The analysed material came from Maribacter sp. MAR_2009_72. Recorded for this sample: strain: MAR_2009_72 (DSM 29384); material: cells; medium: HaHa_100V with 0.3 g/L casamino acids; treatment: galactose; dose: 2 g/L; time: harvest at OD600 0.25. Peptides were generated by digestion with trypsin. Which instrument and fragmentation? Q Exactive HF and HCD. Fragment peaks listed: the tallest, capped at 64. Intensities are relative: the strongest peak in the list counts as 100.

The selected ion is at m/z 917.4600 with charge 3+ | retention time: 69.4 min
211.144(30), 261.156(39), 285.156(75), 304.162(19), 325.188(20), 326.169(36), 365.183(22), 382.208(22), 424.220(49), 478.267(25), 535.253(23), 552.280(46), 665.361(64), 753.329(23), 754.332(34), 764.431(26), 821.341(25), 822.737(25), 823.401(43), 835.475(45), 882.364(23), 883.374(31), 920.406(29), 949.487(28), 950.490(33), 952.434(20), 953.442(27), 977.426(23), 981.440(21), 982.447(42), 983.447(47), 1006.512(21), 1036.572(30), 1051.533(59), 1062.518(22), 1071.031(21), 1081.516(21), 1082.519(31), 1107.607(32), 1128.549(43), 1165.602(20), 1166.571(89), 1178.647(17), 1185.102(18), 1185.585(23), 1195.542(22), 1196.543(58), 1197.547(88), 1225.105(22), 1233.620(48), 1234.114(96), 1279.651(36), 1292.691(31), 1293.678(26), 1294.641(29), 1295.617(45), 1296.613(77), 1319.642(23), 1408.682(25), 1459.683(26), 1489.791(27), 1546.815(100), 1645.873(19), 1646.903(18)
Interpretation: IGNPLDENN[+0.9840]HVGPLIDTDAVLQYNK
Conf.: 0.80
Competing matches: IGNPLDEN[+0.9840]NHVGPLIDTDAVLQYNK (0.20)
Same sequence; the site is what is uncertain.
Assigned peaks, assuming the first:
211.144(30) [internal PL], 261.156(39) [y(2)], 285.156(75) [b(3)], 304.162(19) [unknown], 325.188(20) [internal NPL], 326.169(36) [internal PLD], 365.183(22) [b(4)-NH3], 382.208(22) [b(4)], 424.220(49) [y(3)], 478.267(25) [b(5)-NH3], 535.253(23) [y(4)-NH3], 552.280(46) [y(4)], 665.361(64) [y(5)], 753.329(23) [unknown], 754.332(34) [unknown], 764.431(26) [y(6)], 821.341(25) [unknown], 822.737(25) [unknown], 823.401(43) [unknown], 835.475(45) [y(7)], 882.364(23) [unknown], 883.374(31) [unknown], 920.406(29) [unknown], 949.487(28) [y(17)^2+], 950.490(33) [y(8)], 952.434(20) [unknown], 953.442(27) [unknown], 977.426(23) [unknown], 981.440(21) [unknown], 982.447(42) [unknown], 983.447(47) [unknown], 1006.512(21) [y(18)^2+], 1036.572(30) [unknown], 1051.533(59) [y(9)], 1062.518(22) [y(19)-NH3^2+], 1071.031(21) [y(19)^2+], 1081.516(21) [unknown], 1082.519(31) [unknown], 1107.607(32) [unknown], 1128.549(43) [y(20)^2+], 1165.602(20) [unknown], 1166.571(89) [y(10)], 1178.647(17) [unknown], 1185.102(18) [unknown], 1185.585(23) [unknown], 1195.542(22) [unknown], 1196.543(58) [unknown], 1197.547(88) [unknown], 1225.105(22) [y(22)-NH3^2+], 1233.620(48) [y(22)^2+], 1234.114(96) [y(22)^2+ iso1], 1279.651(36) [y(11)], 1292.691(31) [unknown], 1293.678(26) [unknown], 1294.641(29) [unknown], 1295.617(45) [unknown], 1296.613(77) [unknown], 1319.642(23) [unknown], 1408.682(25) [unknown], 1459.683(26) [unknown], 1489.791(27) [y(13)], 1546.815(100) [y(14)], 1645.873(19) [y(15)], 1646.903(18) [unknown]